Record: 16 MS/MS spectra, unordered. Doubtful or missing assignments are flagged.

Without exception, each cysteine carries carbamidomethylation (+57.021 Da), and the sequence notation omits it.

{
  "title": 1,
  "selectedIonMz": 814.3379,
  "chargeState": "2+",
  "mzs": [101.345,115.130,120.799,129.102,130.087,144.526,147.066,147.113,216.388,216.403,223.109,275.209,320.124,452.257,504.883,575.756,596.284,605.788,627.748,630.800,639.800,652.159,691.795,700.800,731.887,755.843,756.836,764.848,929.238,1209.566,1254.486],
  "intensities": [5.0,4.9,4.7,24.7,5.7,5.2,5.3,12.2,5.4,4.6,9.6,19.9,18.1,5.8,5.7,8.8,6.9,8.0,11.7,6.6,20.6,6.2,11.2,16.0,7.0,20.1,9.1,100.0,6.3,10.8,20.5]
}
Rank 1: no peptide assigned

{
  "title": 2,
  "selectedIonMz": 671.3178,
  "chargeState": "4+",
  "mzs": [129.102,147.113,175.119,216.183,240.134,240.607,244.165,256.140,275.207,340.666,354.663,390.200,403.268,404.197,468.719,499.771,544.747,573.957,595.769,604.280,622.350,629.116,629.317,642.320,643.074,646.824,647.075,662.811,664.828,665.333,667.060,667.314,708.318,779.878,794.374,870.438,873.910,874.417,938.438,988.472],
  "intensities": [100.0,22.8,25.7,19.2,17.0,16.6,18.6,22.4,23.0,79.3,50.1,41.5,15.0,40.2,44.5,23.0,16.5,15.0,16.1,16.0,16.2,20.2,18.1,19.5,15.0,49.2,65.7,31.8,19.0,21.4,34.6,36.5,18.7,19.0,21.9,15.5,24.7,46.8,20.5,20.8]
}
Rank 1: unidentified

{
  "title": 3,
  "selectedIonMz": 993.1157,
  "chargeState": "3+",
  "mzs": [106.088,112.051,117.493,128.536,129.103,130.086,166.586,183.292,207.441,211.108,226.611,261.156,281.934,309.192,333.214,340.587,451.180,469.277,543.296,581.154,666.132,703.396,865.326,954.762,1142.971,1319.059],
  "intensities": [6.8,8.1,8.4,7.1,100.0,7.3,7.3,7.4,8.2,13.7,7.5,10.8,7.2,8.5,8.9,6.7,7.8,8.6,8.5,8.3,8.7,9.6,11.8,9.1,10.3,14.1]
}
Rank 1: no reliable match

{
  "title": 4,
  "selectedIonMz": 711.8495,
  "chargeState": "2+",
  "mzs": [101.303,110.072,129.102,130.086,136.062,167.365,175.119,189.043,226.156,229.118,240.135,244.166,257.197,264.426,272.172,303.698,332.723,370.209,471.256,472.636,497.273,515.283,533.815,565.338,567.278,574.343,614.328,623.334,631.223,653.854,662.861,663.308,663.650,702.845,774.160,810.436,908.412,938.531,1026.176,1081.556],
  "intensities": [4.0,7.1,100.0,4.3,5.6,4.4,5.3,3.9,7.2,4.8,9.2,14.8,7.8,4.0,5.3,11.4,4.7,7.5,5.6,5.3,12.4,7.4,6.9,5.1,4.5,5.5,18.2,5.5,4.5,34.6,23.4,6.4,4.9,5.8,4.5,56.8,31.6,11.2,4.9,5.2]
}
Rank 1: EEKKPIETGS(+79.97)PK
Est. probability: 90%
Competing matches: EEKKPIET(+79.97)GSPK [5%]
Calculated mass: 1421.6803 Da | Bonds covered: 2 of 11
Ions assigned (first sequence): 244.166 [y2 +PK], 908.412 [y8], 515.283 [b4], 129.102 [y1-18], 130.086 [y1-17], 226.156 [y2-18], 370.209 [y4-98], 471.256 [y5-98], 810.436 [y8-98], 938.531 [y9-98], 533.815 [y10-98^2+], 497.273 [b4-18], 1081.556 [b10-98], 662.861 [precursor-98^2+], 702.845 [precursor-18^2+], 257.197 [int(KK)]

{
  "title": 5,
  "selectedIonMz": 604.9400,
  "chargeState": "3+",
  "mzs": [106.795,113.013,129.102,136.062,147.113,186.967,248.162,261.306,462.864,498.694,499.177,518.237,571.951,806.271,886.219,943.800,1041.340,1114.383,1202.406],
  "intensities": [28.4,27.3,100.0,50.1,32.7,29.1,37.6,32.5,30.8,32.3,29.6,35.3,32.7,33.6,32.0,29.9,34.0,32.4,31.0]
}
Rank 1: unidentified

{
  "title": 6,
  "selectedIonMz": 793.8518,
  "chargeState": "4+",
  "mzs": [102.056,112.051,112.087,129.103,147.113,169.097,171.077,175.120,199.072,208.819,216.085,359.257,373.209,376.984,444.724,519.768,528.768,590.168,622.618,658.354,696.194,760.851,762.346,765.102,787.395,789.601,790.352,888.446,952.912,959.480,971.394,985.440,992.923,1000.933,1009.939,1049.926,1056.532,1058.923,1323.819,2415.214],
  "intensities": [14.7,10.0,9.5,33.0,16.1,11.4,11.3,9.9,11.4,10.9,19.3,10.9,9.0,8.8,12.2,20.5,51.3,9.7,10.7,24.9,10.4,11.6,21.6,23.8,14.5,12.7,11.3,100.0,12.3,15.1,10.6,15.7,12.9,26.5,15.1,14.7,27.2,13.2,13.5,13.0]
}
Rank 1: unknown

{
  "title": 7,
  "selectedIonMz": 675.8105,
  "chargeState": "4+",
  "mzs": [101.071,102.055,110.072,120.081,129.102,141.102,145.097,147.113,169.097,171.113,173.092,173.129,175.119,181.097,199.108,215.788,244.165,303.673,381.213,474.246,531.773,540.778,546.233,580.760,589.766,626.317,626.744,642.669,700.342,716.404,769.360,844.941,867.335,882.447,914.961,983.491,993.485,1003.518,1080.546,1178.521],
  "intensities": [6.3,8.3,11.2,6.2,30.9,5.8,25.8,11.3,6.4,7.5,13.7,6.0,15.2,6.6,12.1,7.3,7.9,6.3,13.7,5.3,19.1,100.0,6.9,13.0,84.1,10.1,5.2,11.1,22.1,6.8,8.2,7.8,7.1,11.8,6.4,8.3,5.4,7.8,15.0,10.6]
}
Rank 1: unidentified

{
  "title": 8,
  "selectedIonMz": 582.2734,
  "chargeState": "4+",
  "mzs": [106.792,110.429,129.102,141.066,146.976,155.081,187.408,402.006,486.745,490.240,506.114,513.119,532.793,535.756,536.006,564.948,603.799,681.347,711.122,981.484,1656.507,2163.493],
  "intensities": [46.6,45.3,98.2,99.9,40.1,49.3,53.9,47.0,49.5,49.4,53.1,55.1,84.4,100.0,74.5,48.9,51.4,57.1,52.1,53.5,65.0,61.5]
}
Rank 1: unidentified

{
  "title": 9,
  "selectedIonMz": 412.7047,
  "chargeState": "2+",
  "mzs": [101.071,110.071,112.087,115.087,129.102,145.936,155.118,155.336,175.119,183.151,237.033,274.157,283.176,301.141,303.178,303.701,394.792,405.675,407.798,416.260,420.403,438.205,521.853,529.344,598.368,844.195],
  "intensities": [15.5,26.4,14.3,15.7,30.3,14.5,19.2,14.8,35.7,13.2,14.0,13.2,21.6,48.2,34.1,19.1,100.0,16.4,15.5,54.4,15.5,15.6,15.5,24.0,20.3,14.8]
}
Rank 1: GAS(+79.97)LLQR
Est. probability: 99%
Competing matches: n/a
Calculated mass: 823.3953 Da | Bonds covered: 4 of 6
Ions assigned: 175.119 [y1 +R], 303.178 [y2 +Q], 416.260 [y3 +L], 529.344 [y4 +L], 598.368 [y5-98], 101.071 [a2], 112.087 [imm R-17]

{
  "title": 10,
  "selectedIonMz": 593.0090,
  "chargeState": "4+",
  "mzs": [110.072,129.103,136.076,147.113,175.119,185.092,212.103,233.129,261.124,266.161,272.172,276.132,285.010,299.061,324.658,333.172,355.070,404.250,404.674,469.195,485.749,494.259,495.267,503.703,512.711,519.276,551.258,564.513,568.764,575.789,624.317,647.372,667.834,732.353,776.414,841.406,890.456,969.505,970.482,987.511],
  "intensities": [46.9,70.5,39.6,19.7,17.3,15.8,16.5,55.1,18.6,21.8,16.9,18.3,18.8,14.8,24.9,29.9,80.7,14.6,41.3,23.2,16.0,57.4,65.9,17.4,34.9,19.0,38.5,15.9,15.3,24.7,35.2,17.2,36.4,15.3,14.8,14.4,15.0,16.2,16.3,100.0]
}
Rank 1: HKSES(+79.97)PCESPYPNEKDKEK
Est. probability: 75%
Competing matches: HKS(+79.97)ESPCESPYPNEKDKEK [25%]
Ions assigned (first sequence): 147.113 [y1 +K], 404.250 [y3 +KE], 519.276 [y4 +D], 647.372 [y5 +K], 776.414 [y6 +E], 890.456 [y7 +N], 987.511 [y8 +P], 494.259 [y8^2+], 575.789 [y9^2+ +Y], 624.317 [y10^2+ +P], 667.834 [y11^2+ +S], 732.353 [y12^2+ +E], 266.161 [b2 +HK], 129.103 [y1-18], 969.505 [y8-18], 970.482 [y8-17], 485.749 [y8-17^2+], 551.258 [b5-98], 276.132 [b5-98^2+], 324.658 [b6-98^2+], 404.674 [b7-98^2+], 469.195 [b8-98^2+], 512.711 [b9-98^2+], 185.092 [int(SP)], 212.103 [int(PN)], 233.129 [int(PY-28)], 261.124 [int(PY)], 110.072 [imm H], 136.076 [imm Y]

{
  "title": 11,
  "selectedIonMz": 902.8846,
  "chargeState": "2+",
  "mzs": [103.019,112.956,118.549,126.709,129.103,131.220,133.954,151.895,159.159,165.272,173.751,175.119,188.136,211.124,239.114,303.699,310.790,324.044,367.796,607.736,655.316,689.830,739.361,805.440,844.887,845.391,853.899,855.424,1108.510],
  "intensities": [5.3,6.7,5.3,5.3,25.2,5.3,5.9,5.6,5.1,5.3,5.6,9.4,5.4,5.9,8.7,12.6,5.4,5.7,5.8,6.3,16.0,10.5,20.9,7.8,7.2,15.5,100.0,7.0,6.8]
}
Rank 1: no peptide assigned

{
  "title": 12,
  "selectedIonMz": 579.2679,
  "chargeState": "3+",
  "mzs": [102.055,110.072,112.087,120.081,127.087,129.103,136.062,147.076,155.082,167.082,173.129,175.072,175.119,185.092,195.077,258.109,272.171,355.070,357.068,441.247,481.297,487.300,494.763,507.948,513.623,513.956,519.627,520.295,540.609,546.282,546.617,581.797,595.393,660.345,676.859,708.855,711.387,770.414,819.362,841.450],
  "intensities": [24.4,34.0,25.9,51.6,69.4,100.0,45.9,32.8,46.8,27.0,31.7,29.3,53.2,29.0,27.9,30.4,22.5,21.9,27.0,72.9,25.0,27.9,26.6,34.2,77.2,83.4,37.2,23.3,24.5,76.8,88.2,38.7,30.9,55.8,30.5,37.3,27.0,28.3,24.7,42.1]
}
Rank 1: none found

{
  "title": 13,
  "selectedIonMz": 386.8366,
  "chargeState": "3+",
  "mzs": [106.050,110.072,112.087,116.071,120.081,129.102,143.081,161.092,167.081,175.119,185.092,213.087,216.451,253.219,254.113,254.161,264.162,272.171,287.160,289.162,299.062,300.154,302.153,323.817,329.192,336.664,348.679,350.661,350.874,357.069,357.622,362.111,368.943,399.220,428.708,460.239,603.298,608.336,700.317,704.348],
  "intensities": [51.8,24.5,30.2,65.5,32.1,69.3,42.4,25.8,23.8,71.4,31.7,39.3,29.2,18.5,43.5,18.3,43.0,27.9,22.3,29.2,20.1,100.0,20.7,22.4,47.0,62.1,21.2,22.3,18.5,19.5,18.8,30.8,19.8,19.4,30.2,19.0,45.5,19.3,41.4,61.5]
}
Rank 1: unassigned

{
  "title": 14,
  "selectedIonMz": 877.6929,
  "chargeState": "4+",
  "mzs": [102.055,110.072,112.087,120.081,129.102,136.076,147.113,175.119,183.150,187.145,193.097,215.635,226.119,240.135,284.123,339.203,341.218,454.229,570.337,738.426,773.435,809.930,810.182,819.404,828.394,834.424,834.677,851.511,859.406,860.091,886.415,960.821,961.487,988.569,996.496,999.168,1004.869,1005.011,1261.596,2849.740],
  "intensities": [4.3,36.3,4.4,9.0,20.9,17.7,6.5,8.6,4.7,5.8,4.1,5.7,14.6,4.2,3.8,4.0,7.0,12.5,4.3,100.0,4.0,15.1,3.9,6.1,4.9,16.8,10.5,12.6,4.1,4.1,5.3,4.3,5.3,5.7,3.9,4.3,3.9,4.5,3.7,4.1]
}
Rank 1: no confident match

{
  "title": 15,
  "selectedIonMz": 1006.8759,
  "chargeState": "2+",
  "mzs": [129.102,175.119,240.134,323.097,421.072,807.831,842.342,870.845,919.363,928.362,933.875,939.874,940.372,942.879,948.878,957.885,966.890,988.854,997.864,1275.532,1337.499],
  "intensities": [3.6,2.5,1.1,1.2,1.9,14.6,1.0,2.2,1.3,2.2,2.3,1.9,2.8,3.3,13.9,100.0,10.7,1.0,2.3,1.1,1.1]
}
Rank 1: not identified

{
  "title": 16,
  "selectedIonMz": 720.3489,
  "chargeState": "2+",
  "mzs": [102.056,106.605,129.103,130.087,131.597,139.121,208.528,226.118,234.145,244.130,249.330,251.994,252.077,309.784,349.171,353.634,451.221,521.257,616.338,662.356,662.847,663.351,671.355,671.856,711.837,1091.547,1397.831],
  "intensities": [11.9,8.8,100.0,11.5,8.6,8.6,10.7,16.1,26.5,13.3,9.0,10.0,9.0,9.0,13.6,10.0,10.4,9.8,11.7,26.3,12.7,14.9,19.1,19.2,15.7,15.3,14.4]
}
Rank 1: none found

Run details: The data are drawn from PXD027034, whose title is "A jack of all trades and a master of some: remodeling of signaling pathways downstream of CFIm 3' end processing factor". The biological material was derived from Homo sapiens. Measured on Q Exactive HF.